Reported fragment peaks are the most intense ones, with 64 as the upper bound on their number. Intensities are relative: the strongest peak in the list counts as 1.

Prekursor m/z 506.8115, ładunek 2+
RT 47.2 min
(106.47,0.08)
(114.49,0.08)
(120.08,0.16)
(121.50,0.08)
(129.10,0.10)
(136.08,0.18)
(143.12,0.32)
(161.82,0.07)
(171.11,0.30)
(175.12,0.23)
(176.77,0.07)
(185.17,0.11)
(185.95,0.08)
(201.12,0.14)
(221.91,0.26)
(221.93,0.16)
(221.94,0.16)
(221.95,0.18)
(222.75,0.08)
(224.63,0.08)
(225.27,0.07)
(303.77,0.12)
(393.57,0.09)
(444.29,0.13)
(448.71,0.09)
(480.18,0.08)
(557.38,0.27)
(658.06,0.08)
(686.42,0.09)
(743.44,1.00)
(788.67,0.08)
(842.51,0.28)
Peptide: GLVGEIIK(fo)R [0.90]
Chemical formula: C45H81N13O13
Monoisotopic mass: 1011.6077 Da
Share of listed intensity explained: 50%
Bond coverage: 6 of 8
Order not shown by the fragments: G1-L2, I7-K8
Fragment annotation:
(106.47,0.08) unassigned
(114.49,0.08) unassigned
(120.08,0.16) unassigned
(121.50,0.08) unassigned
(129.10,0.10) unassigned
(136.08,0.18) unassigned
(143.12,0.32) a2
(161.82,0.07) unassigned
(171.11,0.30) b2
(175.12,0.23) y1
(176.77,0.07) unassigned
(185.17,0.11) unassigned
(185.95,0.08) unassigned
(201.12,0.14) unassigned
(221.91,0.26) unassigned
(221.93,0.16) unassigned
(221.94,0.16) unassigned
(221.95,0.18) unassigned
(222.75,0.08) unassigned
(224.63,0.08) unassigned
(225.27,0.07) unassigned
(303.77,0.12) unassigned
(393.57,0.09) unassigned
(444.29,0.13) y3
(448.71,0.09) unassigned
(480.18,0.08) unassigned
(557.38,0.27) y4
(658.06,0.08) unassigned
(686.42,0.09) y5
(743.44,1.00) y6
(788.67,0.08) unassigned
(842.51,0.28) y7

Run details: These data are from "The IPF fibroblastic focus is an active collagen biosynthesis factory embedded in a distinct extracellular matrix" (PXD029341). Sample origin: Homo sapiens. Digest: trypsin. Setup: Q Exactive HF, HCD.